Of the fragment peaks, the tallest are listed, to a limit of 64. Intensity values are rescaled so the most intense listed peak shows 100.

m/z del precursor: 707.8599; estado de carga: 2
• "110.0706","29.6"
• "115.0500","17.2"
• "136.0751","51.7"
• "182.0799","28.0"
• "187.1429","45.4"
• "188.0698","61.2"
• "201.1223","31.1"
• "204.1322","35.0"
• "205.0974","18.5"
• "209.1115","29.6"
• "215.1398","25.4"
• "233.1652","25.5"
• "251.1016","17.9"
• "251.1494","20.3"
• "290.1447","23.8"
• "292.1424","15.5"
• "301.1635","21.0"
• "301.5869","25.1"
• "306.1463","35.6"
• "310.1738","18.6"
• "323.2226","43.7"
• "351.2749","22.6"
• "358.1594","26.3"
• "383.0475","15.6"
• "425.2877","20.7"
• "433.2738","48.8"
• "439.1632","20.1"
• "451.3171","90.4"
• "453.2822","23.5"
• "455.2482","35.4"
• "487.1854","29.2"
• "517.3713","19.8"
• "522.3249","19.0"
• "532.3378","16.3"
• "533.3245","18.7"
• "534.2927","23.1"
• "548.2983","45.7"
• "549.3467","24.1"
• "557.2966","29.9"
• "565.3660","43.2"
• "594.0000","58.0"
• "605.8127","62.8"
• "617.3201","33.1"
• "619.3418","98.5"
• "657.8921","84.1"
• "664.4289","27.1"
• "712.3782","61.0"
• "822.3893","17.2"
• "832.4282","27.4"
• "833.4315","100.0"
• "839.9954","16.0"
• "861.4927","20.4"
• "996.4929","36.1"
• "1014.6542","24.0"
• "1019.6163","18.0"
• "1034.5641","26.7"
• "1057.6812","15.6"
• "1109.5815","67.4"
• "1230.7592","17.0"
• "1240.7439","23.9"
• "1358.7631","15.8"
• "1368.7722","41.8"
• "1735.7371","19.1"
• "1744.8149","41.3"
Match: (tmtpro)-QDAVDYLTW
Estimated confidence: almost certain, 99%
Elemental formula: C59[13C]7H96N12[15N]2O20
Theoretical neutral mass: 1413.7101 Da
Precursor mass error: -3.4 ppm
Cleavages seen: 7 of 8
Peptide ends: one end was not made by the enzyme
Marked peaks: 136.0751 = imm. Y | 205.0974 = y1 | 306.1463 = y2 | 433.2738 = b1 | 548.2983 = b2 | 619.3418 = b3 | 833.4315 = b5 | 996.4929 = b6 | 1109.5815 = b7

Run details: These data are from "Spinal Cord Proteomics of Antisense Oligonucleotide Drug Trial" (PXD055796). The analysed material came from Homo sapiens. Recorded for this sample: run type: fraction series; material: spinal cord tissue; extract: high-pH reversed-phase peptide fraction; fraction: 60. Protease: trypsin. Fragment spectra were generated by HCD and measured on Orbitrap Astral.